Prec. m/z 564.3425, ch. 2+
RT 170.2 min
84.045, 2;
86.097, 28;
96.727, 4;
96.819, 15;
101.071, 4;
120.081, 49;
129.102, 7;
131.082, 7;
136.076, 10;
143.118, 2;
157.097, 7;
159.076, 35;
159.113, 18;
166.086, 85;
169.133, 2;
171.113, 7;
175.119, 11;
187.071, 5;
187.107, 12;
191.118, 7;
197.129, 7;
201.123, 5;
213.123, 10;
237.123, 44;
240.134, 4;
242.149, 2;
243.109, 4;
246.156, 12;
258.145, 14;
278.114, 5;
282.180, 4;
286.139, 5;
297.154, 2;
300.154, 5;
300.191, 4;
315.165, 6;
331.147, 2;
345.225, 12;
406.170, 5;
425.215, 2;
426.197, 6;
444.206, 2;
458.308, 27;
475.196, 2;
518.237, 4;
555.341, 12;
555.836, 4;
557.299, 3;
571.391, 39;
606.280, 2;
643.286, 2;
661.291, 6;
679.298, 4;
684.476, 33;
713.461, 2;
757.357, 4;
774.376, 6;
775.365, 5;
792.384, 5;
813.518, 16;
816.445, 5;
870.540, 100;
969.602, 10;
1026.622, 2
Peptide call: TGVGELLLVAR - confident
Mods: none; Chemical formula: C50H90N14O15; Precursor error: -0.5 ppm; Share of listed intensity explained: 54%
Fragment matches: imm(E-H2O) = 84.045, imm(L/I) = 86.097, int(GV-CO) = 129.102, a2+ = 131.082, int(VA-CO) = 143.118, int(GV) = 157.097, b2+ = 159.076, int(VA) = 171.113, y1+ = 175.119, int(GE) = 187.071, b3-H2O+ = 240.134, y2+ = 246.156, b3+ = 258.145, int(VGE) = 286.139, b4-H2O+ = 297.154, int(GEL) = 300.154, b4+ = 315.165, y3+ = 345.225, b5-H2O+ = 426.197, b5+ = 444.206, y4+ = 458.308, precursor-H2O++ = 555.341, y5+ = 571.391, y6+ = 684.476, y7+ = 813.518, y8+ = 870.540, y9+ = 969.602, y10+ = 1026.622

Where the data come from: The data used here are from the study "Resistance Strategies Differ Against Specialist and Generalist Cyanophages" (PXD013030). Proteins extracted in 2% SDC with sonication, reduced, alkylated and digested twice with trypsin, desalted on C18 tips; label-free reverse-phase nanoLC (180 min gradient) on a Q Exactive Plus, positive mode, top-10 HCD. The proteins were cleaved with trypsin. Frag. method: HCD.